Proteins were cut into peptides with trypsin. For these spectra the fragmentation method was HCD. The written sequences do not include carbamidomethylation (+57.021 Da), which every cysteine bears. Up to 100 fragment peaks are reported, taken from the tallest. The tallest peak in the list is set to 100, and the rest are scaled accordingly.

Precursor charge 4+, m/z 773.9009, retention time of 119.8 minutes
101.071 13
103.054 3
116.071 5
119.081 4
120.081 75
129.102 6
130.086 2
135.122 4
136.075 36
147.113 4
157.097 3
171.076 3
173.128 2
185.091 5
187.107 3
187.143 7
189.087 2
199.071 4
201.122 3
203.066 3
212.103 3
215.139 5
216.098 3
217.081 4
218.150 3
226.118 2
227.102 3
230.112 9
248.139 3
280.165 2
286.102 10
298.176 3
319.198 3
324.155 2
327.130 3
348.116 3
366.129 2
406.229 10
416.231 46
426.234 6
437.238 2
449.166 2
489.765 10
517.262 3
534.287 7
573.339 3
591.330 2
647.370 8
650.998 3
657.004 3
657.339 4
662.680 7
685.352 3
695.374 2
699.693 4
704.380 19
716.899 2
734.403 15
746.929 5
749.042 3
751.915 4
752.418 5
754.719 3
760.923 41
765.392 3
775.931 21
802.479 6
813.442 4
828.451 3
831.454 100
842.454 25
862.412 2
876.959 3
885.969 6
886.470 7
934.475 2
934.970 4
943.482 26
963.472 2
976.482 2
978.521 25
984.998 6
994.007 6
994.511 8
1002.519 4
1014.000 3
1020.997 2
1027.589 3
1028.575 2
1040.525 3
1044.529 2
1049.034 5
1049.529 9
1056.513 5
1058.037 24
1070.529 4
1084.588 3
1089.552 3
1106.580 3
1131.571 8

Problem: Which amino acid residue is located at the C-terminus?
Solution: Lysine, symbol K.

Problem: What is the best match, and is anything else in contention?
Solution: LTTTRKTPQGPPEIYSDTQFPSLQSTAK (confident, 99%)

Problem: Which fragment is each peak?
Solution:
ion	m/z
y8	831.454
Imm-F	120.081
y8^2	416.231
b14^2	760.923
Imm-Y	136.075
b17^2	943.482
y9	978.521
b15^2	842.454
b19^2	1058.037
b13^2	704.380
y7	734.403
Imm-Q	101.071
y4	406.229
y9^2	489.765
int. TQ	230.112
b19-NH3^2	1049.529
b20^2	1131.571
b18^2 13C	994.511
y6	647.370
b16^2 13C	886.470
y5	534.287
a2	187.143
y1-H2O	129.102
b18-H2O^2	984.998
int. PSLQ	426.234
b16^2	885.969
b7	802.479
b18^2	994.007
b19-H2O^2	1049.034
b2	215.139
b14-H2O^2 13C	752.418
int. PS	185.091
y8-H2O	813.442
int. DT-H2O	199.071
y1	147.113
b14-H2O^2	751.915
b17-NH3^2	934.970
int. DT	217.081
y2-NH3	201.122
b5	573.339
int. SD	203.066
b20^3	754.719
int. QS	216.098
int. YSD-H2O	348.116
b16-H2O^2	876.959
b3-H2O	298.176
b9	1027.589
int. TQ-H2O	212.103
int. PE	227.102
y5-NH3	517.262
y3	319.198
int. PS-CO	157.097
y10-NH3	1089.552
int. ST-H2O	171.076
y2	218.150
y10	1106.580
int. PPE	324.155
int. ST	189.087
b17-H2O^2	934.475
y1-NH3	130.086
b11^2	591.330
int. YSD	366.129
b13-H2O^2	695.374
int. PQ	226.118
int. PPEI	437.238

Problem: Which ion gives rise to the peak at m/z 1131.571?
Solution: That peak, m/z 1131.571, is b20^2: the first 20 residues (LTTTRKTPQGPPEIYSDTQF), charge 2+.

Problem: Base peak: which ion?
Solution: The signal at m/z 831.454 corresponds to y8, namely the last 8 residues (PSLQSTAK), charge 1+.

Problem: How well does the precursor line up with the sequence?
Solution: A theoretical m/z of 773.9029 puts the error at -2.6 ppm.

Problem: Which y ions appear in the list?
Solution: y1, y2, y3, y4, y5, y6, y7, y8, y9 and y10.